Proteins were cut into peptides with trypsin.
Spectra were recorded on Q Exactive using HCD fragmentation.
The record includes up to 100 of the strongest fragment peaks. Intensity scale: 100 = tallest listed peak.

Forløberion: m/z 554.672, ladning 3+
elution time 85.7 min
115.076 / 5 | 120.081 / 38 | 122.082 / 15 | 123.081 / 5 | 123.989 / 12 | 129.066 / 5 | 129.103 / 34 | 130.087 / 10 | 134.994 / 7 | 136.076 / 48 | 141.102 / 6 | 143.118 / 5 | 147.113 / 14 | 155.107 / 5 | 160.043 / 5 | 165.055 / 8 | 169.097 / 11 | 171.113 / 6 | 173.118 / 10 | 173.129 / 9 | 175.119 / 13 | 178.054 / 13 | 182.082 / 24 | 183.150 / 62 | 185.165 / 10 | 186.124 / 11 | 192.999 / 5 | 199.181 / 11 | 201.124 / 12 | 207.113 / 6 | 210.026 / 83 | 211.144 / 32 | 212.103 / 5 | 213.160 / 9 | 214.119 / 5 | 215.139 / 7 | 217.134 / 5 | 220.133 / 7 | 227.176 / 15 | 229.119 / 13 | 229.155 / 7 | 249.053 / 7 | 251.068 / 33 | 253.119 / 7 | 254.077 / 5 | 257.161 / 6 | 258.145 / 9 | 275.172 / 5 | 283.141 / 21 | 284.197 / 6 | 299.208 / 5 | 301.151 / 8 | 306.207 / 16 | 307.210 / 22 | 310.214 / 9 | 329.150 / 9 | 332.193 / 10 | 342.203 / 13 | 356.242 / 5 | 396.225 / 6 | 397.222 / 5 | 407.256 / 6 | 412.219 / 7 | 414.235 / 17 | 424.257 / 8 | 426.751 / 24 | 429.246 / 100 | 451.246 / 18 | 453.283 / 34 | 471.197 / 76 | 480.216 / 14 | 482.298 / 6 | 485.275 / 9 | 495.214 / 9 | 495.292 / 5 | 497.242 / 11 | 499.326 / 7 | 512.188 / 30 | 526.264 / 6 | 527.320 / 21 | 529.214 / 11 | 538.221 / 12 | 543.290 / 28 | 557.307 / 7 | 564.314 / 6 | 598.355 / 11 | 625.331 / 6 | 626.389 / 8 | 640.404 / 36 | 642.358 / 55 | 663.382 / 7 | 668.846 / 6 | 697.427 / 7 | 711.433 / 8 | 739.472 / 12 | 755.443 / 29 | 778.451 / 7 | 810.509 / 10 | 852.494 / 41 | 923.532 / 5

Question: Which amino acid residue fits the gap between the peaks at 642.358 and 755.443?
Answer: It works out to 113.085, which fits leucine or isoleucine (L/I) (residue mass 113.084).

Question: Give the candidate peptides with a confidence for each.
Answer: LGKDILVAPIVNPGQK
Reliability: 0.99

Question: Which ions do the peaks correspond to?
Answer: [(147.113, "y1 +K"), (275.172, "y2 +Q"), (332.193, "y3 +G"), (429.246, "y4 +P"), (543.290, "y5 +N"), (642.358, "y6 +V"), (755.443, "y7 +I"), (852.494, "y8 +P"), (426.751, "y8^2"), (923.532, "y9 +A"), (171.113, "b2 +LG"), (299.208, "b3 +K"), (414.235, "b4 +D"), (527.320, "b5 +I"), (640.404, "b6 +L"), (739.472, "b7 +V"), (810.509, "b8 +A"), (129.103, "y1-H2O"), (130.087, "y1-NH3"), (257.161, "y2-H2O"), (258.145, "y2-NH3"), (412.219, "y4-NH3"), (526.264, "y5-NH3"), (625.331, "y6-NH3"), (141.102, "b3-H2O^2"), (396.225, "b4-H2O"), (143.118, "a2"), (499.326, "a5"), (283.141, "internal-PGQ"), (284.197, "internal-LVA"), (301.151, "internal-GKD"), (310.214, "internal-PIV"), (342.203, "internal-DIL"), (424.257, "internal-PIVN")]